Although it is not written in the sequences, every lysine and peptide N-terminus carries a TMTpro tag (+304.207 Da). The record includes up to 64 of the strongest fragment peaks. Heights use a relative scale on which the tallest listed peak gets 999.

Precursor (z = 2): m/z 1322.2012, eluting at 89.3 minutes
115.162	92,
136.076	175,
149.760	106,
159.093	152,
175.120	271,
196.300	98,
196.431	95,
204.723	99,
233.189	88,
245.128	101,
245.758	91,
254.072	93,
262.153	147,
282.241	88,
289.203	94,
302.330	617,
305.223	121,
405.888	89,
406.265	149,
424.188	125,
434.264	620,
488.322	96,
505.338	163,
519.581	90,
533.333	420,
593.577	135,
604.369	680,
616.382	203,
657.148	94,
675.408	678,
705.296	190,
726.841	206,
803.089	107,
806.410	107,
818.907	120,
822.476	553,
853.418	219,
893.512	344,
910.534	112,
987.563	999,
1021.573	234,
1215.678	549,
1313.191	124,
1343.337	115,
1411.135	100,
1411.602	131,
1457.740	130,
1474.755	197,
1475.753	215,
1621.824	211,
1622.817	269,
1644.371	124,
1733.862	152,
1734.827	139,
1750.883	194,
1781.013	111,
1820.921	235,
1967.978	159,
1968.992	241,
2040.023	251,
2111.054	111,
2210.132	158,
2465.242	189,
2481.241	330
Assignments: none made
Peptide: no confident match
Measured neutral mass: 2642.388 Da

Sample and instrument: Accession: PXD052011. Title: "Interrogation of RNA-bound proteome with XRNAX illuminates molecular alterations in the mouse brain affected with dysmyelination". Material from Mus musculus was analysed. Sample details: material: whole brain. Digestion was done with trypsin. Fragmentation: HCD; instrument: Q Exactive HF-X.